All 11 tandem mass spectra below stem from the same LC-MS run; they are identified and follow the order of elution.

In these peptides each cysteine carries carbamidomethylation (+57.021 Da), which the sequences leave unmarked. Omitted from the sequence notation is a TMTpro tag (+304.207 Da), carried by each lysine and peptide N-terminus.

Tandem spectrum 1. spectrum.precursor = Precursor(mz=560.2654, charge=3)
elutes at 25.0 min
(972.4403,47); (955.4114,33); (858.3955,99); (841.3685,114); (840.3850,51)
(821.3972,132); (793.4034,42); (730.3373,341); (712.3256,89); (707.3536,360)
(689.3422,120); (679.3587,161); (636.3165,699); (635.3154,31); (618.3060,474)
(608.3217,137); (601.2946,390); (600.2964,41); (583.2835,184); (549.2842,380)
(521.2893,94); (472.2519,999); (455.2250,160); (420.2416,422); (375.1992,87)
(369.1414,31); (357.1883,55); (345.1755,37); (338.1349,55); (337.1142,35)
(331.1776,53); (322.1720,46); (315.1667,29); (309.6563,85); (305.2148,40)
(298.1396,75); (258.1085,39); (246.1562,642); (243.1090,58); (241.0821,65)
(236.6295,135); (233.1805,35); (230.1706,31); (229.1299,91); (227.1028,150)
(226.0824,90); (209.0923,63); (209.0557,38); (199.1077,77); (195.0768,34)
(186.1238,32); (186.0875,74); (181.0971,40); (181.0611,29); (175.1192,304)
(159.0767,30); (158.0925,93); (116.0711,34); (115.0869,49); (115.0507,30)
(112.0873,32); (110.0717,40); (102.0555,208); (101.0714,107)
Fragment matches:
| m/z | ion |
|---|---|
| 175.1192 | y1 +R |
| 246.1562 | y2 +A |
| 375.1992 | y3 +E |
| 472.2519 | y4 +P |
| 236.6295 | y4²⁺ |
| 601.2946 | y5 +E |
| 730.3373 | y6 +E |
| 858.3955 | y7 +Q |
| 972.4403 | y8 +N |
| 420.2416 | b1 +D |
| 549.2842 | b2 +E |
| 636.3165 | b3 +S |
| 707.3536 | b4 +A |
| 821.3972 | b5 +N |
| 158.0925 | y1-NH3 |
| 229.1299 | y2-NH3 |
| 357.1883 | y3-H2O |
| 455.2250 | y4-NH3 |
| 583.2835 | y5-H2O |
| 712.3256 | y6-H2O |
| 840.3850 | y7-H2O |
| 841.3685 | y7-NH3 |
| 955.4114 | y8-NH3 |
| 618.3060 | b3-H2O |
| 689.3422 | b4-H2O |
| 521.2893 | a2 |
| 608.3217 | a3 |
| 679.3587 | a4 |
| 793.4034 | a5 |
| 159.0767 | int SA |
| 186.0875 | int AN |
| 199.1077 | int EP-CO |
| 209.0923 | int EP-H2O |
| 227.1028 | int EP |
| 243.1090 | int NQ |
| 258.1085 | int QE |
| 298.1396 | int PEA |
| 101.0714 | immonium Q |
| 102.0555 | immonium E |
| 112.0873 | immonium R-NH3 |
| 305.2148 | intact tag |
Matches:
* DESANQEEPEAR [99%]

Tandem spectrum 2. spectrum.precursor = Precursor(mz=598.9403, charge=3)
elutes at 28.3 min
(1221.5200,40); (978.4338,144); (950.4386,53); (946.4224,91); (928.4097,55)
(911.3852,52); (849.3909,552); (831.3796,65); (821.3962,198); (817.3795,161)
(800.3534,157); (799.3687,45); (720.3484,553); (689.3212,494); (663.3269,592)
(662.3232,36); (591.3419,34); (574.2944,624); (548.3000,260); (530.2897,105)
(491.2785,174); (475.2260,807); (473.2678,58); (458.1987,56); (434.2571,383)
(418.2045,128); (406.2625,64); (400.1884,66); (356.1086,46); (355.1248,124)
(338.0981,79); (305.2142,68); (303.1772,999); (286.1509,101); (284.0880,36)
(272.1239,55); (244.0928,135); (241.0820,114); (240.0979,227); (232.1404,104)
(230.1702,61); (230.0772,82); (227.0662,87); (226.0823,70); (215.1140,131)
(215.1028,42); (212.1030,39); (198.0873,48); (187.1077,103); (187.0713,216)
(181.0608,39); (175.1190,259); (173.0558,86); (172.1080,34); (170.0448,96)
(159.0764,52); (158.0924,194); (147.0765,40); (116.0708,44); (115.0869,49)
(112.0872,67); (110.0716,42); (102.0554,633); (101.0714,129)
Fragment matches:
| m/z | ion |
|---|---|
| 175.1190 | y1 +R |
| 232.1404 | y2 +G |
| 303.1772 | y3 +A |
| 418.2045 | y4 +D |
| 475.2260 | y5 +G |
| 574.2944 | y6 +V |
| 689.3212 | y7 +D |
| 817.3795 | y8 +Q |
| 946.4224 | y9 +E |
| 434.2571 | b1 +E |
| 491.2785 | b2 +G |
| 548.3000 | b3 +G |
| 663.3269 | b4 +D |
| 720.3484 | b5 +G |
| 849.3909 | b6 +E |
| 978.4338 | b7 +E |
| 1221.5200 | b9 +QD |
| 158.0924 | y1-NH3 |
| 215.1140 | y2-NH3 |
| 286.1509 | y3-NH3 |
| 458.1987 | y5-NH3 |
| 799.3687 | y8-H2O |
| 800.3534 | y8-NH3 |
| 928.4097 | y9-H2O |
| 473.2678 | b2-H2O |
| 530.2897 | b3-H2O |
| 831.3796 | b6-H2O |
| 406.2625 | a1 |
| 821.3962 | a6 |
| 950.4386 | a7 |
| 159.0764 | int GE-CO |
| 173.0558 | int GD |
| 187.0713 | int GE |
| 187.1077 | int DV-CO |
| 215.1028 | int DV |
| 230.0772 | int GGD |
| 244.0928 | int QD |
| 272.1239 | int DVG |
| 101.0714 | immonium Q |
| 102.0554 | immonium E |
| 112.0872 | immonium R-NH3 |
| 305.2142 | intact tag |
Matches:
* EGGDGEEQDVGDAGR [99%]

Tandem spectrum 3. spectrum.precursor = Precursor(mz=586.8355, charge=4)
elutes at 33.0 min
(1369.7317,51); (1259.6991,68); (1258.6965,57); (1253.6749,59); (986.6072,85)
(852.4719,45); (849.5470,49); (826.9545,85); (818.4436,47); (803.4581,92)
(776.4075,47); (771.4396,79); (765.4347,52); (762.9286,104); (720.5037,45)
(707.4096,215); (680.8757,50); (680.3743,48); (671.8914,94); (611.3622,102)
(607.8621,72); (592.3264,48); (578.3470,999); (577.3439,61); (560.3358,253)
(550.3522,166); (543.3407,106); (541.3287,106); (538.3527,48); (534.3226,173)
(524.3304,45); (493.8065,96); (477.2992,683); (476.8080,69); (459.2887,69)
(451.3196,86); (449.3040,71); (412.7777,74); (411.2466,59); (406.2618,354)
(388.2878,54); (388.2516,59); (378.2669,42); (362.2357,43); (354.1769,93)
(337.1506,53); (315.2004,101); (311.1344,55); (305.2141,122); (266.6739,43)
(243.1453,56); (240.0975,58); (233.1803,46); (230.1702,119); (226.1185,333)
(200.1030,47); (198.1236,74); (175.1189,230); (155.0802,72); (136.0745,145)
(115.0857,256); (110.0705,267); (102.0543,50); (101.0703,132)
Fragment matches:
| m/z | ion |
|---|---|
| 175.1189 | y1 +R |
| 720.5037 | y3 +KL |
| 849.5470 | y4 +E |
| 986.6072 | y5 +H |
| 493.8065 | y5²⁺ |
| 543.3407 | y6²⁺ +V |
| 607.8621 | y7²⁺ +E |
| 671.8914 | y8²⁺ +Q |
| 707.4096 | y9²⁺ +A |
| 771.4396 | y10²⁺ +Q |
| 406.2618 | b1 +T |
| 477.2992 | b2 +A |
| 578.3470 | b3 +T |
| 803.4581 | b5 +PQ |
| 762.9286 | y10-NH3²⁺ |
| 826.9545 | y11-NH3²⁺ |
| 459.2887 | b2-H2O |
| 560.3358 | b3-H2O |
| 378.2669 | a1 |
| 449.3040 | a2 |
| 550.3522 | a3 |
| 198.1236 | int PQ-CO |
| 200.1030 | int QA |
| 226.1185 | int PQ |
| 354.1769 | int PQQ |
| 101.0703 | immonium Q |
| 102.0543 | immonium E |
| 110.0705 | immonium H |
| 305.2141 | intact tag |
Matches:
* TATPQQAQEVHEKLR [99%]

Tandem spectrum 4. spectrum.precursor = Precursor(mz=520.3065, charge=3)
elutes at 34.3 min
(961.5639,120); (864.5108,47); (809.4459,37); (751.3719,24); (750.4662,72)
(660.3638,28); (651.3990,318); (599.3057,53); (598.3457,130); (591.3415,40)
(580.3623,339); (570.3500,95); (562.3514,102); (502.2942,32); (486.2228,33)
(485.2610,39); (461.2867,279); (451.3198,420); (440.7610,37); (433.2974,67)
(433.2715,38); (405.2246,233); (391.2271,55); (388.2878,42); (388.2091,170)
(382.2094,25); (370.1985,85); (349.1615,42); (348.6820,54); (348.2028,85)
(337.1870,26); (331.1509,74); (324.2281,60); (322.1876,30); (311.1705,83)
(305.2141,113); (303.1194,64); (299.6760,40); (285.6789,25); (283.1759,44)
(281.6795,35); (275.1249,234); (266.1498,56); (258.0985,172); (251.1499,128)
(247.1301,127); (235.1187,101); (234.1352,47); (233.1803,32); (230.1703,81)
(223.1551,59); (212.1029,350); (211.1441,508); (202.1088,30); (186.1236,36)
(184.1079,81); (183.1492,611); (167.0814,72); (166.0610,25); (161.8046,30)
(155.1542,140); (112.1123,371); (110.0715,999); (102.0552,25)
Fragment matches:
| m/z | ion |
|---|---|
| 451.3198 | y1 +K |
| 580.3623 | y2 +E |
| 651.3990 | y3 +A |
| 750.4662 | y4 +V |
| 562.3514 | y2-H2O |
| 281.6795 | y2-H2O²⁺ |
| 102.0552 | immonium E |
| 305.2141 | intact tag |
Matches:
* DEFLVAEK [95%]

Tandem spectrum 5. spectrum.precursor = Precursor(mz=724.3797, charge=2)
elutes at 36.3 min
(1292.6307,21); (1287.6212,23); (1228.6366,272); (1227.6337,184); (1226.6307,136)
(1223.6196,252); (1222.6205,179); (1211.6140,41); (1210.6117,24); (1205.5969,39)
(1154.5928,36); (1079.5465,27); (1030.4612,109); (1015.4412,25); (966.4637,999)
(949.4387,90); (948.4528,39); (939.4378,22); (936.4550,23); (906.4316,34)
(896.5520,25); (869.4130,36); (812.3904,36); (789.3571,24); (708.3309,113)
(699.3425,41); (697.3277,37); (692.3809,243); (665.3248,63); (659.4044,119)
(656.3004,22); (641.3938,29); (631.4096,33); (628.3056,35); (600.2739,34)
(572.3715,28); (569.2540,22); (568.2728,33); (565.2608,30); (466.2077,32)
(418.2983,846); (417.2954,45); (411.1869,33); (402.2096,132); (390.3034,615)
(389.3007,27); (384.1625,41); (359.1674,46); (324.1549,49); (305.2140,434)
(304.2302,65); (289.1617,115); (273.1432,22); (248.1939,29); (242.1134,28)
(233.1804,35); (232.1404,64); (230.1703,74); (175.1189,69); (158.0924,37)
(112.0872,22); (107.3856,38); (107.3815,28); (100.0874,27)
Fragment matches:
| m/z | ion |
|---|---|
| 175.1189 | y1 +R |
| 232.1404 | y2 +G |
| 466.2077 | y4 +SM[+15.9949] |
| 789.3571 | y7 +PPE |
| 1030.4612 | y10 +PGS |
| 418.2983 | b1 +I |
| 572.3715 | b3 +PG |
| 659.4044 | b4 +S |
| 158.0924 | y1-NH3 |
| 402.2096 | y4-CH4SO |
| 628.3056 | y6-CH4SO |
| 812.3904 | y8-CH4SO |
| 869.4130 | y9-CH4SO |
| 966.4637 | y10-CH4SO |
| 641.3938 | b4-H2O |
| 390.3034 | a1 |
| 631.4096 | a4 |
| 692.3809 | precursor-CH4SO²⁺ |
| 242.1134 | int PGS |
| 324.1549 | int PPE |
| 411.1869 | int SPPE |
| 565.2608 | int PGSPPE |
| 112.0872 | immonium R-NH3 |
| 305.2140 | intact tag |
Matches:
* IPGSPPESM[+15.9949]GR [99%]

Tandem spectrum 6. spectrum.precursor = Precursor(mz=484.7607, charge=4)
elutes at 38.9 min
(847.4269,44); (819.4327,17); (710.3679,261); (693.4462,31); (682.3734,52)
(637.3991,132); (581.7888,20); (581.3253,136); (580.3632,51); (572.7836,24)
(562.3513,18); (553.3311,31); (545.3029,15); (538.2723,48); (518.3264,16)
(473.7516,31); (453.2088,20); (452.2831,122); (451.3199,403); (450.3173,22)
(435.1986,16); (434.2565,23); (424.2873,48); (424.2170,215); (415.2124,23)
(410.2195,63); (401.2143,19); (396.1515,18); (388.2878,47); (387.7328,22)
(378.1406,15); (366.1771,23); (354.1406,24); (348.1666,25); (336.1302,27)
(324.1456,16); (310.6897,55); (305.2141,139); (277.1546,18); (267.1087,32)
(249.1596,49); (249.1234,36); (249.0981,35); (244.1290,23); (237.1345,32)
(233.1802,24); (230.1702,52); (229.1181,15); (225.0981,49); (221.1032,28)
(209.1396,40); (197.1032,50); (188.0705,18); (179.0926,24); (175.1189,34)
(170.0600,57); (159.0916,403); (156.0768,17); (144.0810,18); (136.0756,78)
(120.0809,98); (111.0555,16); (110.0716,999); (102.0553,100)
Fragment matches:
| m/z | ion |
|---|---|
| 451.3199 | y1 +K |
| 637.3991 | y2 +W |
| 387.7328 | y3²⁺ +H |
| 545.3029 | y6²⁺ +VES |
| 452.2831 | b1 +F |
| 581.3253 | b2 +E |
| 710.3679 | b3 +E |
| 847.4269 | b4 +H |
| 424.2170 | b4²⁺ |
| 473.7516 | b5²⁺ +V |
| 538.2723 | b6²⁺ +E |
| 581.7888 | b7²⁺ +S |
| 310.6897 | y2-NH3²⁺ |
| 415.2124 | b4-H2O²⁺ |
| 572.7836 | b7-H2O²⁺ |
| 424.2873 | a1 |
| 553.3311 | a2 |
| 682.3734 | a3 |
| 819.4327 | a4 |
| 197.1032 | int SH-CO |
| 209.1396 | int HV-CO |
| 225.0981 | int SH |
| 229.1181 | int VE |
| 237.1345 | int HV |
| 249.0981 | int EH-H2O |
| 267.1087 | int EH |
| 324.1456 | int HW |
| 336.1302 | int ESH-H2O |
| 348.1666 | int EHV-H2O |
| 354.1406 | int ESH |
| 366.1771 | int EHV |
| 378.1406 | int EEH-H2O |
| 396.1515 | int EEH |
| 453.2088 | int HVES |
| 102.0553 | immonium E |
| 110.0716 | immonium H |
| 120.0809 | immonium F |
| 159.0916 | immonium W |
| 305.2141 | intact tag |
Matches:
* FEEHVESHWK [99%]

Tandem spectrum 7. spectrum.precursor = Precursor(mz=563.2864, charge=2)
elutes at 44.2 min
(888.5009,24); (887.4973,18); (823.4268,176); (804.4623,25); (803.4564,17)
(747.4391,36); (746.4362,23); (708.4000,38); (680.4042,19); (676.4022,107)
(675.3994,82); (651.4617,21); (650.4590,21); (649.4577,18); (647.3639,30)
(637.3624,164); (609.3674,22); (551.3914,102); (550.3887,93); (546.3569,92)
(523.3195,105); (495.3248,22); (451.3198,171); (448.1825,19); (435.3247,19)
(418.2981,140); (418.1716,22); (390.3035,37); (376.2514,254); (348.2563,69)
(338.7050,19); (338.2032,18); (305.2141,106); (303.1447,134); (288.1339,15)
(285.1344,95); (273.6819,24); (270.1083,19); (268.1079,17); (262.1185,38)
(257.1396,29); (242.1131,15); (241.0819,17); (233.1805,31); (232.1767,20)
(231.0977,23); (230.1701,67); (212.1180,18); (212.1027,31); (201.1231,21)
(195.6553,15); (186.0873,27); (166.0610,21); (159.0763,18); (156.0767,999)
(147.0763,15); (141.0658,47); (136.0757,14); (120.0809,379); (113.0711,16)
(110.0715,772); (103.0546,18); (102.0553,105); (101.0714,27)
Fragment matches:
| m/z | ion |
|---|---|
| 156.0767 | y1 +H |
| 303.1447 | y2 +F |
| 418.1716 | y3 +D |
| 376.2514 | b1 +A |
| 523.3195 | b2 +F |
| 637.3624 | b3 +N |
| 708.4000 | b4 +A |
| 823.4268 | b5 +D |
| 285.1344 | y2-H2O |
| 348.2563 | a1 |
| 495.3248 | a2 |
| 609.3674 | a3 |
| 680.4042 | a4 |
| 186.0873 | int NA |
| 262.1185 | int FN |
| 448.1825 | int FNAD |
| 110.0715 | immonium H |
| 120.0809 | immonium F |
| 305.2141 | intact tag |
Matches:
* AFNADFH [99%]

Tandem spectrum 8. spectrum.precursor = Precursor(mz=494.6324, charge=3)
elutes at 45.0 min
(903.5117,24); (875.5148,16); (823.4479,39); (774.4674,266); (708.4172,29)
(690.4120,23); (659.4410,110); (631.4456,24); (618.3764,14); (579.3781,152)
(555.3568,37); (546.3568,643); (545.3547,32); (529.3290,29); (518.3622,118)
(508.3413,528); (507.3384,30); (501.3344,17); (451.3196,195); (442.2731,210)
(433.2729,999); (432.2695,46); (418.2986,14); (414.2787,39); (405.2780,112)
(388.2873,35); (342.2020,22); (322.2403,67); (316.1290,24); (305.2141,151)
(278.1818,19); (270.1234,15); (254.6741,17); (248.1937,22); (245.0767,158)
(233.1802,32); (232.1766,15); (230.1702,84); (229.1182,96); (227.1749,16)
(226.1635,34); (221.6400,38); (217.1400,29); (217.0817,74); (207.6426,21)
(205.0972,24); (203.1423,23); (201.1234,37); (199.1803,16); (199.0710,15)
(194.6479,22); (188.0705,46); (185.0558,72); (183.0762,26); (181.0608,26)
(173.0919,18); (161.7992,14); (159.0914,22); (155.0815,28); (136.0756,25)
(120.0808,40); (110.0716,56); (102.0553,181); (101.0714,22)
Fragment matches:
| m/z | ion |
|---|---|
| 451.3196 | y1 +K |
| 226.1635 | y1²⁺ |
| 508.3413 | y2 +G |
| 254.6741 | y2²⁺ |
| 579.3781 | y3 +A |
| 708.4172 | y4 +E |
| 823.4479 | y5 +D |
| 433.2729 | b1 +Q |
| 546.3568 | b2 +I |
| 659.4410 | b3 +L |
| 774.4674 | b4 +D |
| 903.5117 | b5 +E |
| 690.4120 | y4-H2O |
| 529.3290 | b2-NH3 |
| 405.2780 | a1 |
| 518.3622 | a2 |
| 631.4456 | a3 |
| 875.5148 | a5 |
| 199.1803 | int IL-CO |
| 201.1234 | int LD-CO |
| 217.0817 | int DE-CO |
| 227.1749 | int IL |
| 229.1182 | int LD |
| 245.0767 | int DE |
| 342.2020 | int ILD |
| 101.0714 | immonium Q |
| 102.0553 | immonium E |
| 305.2141 | intact tag |
Matches:
* QILDEAGK [99%]

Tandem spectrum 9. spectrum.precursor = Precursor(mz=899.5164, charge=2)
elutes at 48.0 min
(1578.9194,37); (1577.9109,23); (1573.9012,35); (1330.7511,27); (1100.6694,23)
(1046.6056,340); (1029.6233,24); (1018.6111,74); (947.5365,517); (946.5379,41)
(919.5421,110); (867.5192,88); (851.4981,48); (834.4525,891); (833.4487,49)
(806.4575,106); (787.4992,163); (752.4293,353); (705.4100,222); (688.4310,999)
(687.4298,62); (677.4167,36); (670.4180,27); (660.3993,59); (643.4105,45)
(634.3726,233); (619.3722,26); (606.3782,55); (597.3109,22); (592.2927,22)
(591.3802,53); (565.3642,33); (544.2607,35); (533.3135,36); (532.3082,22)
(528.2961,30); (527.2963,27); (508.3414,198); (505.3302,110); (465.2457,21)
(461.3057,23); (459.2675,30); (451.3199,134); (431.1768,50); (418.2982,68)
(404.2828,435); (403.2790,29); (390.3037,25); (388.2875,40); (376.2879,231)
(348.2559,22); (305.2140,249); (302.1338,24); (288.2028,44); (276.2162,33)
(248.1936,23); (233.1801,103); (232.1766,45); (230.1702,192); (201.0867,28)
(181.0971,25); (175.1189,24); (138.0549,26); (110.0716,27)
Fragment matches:
| m/z | ion |
|---|---|
| 451.3199 | y1 +K |
| 508.3414 | y2 +G |
| 752.4293 | y4 +PM[+15.9949] |
| 851.4981 | y5 +V |
| 404.2828 | b1 +V |
| 505.3302 | b2 +T |
| 634.3726 | b3 +E |
| 705.4100 | b4 +A |
| 834.4525 | b5 +E |
| 947.5365 | b6 +I |
| 1046.6056 | b7 +V |
| 591.3802 | y3-CH4SO |
| 688.4310 | y4-CH4SO |
| 787.4992 | y5-CH4SO |
| 1029.6233 | y7-CH4SO |
| 1100.6694 | y8-CH4SO |
| 1330.7511 | y10-CH4SO |
| 376.2879 | a1 |
| 606.3782 | a3 |
| 677.4167 | a4 |
| 806.4575 | a5 |
| 919.5421 | a6 |
| 1018.6111 | a7 |
| 867.5192 | precursor-CH4SO²⁺ |
| 201.0867 | int EA |
| 302.1338 | int TEA |
| 431.1768 | int TEAE |
| 305.2140 | intact tag |
Matches:
* VTEAEIVPM[+15.9949]GK [99%]

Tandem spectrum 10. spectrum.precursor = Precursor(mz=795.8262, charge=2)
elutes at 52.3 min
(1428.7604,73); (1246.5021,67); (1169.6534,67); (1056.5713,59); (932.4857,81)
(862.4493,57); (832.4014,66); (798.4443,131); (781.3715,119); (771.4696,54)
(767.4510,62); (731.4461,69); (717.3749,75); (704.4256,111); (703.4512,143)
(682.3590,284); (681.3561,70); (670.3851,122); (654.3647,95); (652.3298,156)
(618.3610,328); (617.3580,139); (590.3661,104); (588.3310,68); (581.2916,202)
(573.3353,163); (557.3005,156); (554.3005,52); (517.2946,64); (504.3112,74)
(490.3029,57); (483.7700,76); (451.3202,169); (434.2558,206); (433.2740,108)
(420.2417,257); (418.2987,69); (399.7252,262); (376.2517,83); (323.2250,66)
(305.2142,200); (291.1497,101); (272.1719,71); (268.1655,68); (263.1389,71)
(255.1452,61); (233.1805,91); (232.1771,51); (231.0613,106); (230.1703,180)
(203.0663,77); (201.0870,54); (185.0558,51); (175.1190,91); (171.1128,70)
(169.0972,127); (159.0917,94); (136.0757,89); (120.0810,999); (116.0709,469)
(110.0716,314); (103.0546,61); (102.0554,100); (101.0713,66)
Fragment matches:
| m/z | ion |
|---|---|
| 116.0709 | y1 +P |
| 263.1389 | y2 +F |
| 434.2558 | b1 +E |
| 581.2916 | b2 +M[+15.9949] |
| 652.3298 | b3 +A |
| 781.3715 | b4 +E |
| 517.2946 | b2-CH4SO |
| 588.3310 | b3-CH4SO |
| 717.3749 | b4-CH4SO |
| 832.4014 | b5-CH4SO |
| 102.0554 | immonium E |
| 120.0810 | immonium F |
| 305.2142 | intact tag |
Matches:
* EM[+15.9949]AEDDDDSFP [99%]

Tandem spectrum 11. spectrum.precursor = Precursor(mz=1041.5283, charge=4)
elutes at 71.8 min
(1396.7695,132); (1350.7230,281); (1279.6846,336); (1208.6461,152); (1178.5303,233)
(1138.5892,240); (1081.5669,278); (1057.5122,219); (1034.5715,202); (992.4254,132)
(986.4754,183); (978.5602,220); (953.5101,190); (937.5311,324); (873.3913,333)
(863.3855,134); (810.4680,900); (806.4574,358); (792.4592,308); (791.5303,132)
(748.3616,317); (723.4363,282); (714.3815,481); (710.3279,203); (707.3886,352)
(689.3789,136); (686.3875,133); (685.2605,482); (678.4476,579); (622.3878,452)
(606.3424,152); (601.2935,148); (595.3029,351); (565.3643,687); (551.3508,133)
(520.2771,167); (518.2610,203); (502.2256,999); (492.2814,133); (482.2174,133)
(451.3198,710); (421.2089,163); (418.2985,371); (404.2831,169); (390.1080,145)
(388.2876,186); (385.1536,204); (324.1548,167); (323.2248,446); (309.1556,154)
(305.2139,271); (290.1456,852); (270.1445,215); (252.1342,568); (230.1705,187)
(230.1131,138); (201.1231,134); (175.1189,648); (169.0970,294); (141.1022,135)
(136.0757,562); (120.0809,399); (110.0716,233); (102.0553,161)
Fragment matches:
| m/z | ion |
|---|---|
| 175.1189 | y1 +R |
| 290.1456 | y2 +D |
| 502.2256 | y4 +PD |
| 601.2935 | y5 +V |
| 748.3616 | y6 +F |
| 863.3855 | y7 +D |
| 992.4254 | y8 +E |
| 1178.5303 | y10 +SV |
| 418.2985 | b1 +L |
| 565.3643 | b2 +F |
| 622.3878 | b3 +G |
| 723.4363 | b4 +T |
| 810.4680 | b5 +S |
| 978.5602 | b7 +PA |
| 1208.6461 | b9 +TE |
| 1279.6846 | b10 +A |
| 1350.7230 | b11 +A |
| 792.4592 | b5-H2O |
| 141.1022 | int PA-CO |
| 169.0970 | int PA |
| 201.1231 | int TV |
| 252.1342 | int PAT-H2O |
| 270.1445 | int PAT |
| 324.1548 | int PPE |
| 421.2089 | int PPPE |
| 518.2610 | int PPPPE |
| 520.2771 | int PPEPV |
| 102.0553 | immonium E |
| 120.0809 | immonium F |
| 305.2139 | intact tag |
Matches:
* LFGTSPATEAAPPPPEPVPAAEGPATVQSVEDFVPDDR [90%]

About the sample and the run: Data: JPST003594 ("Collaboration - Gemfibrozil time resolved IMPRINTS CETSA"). The origin of the sample is Homo sapiens. Experimental condition: strain: PC3; fraction: 8. Proteins were subjected to digestion with trypsin. The measurements used Q Exactive as the mass spectrometer and HCD for fragmentation.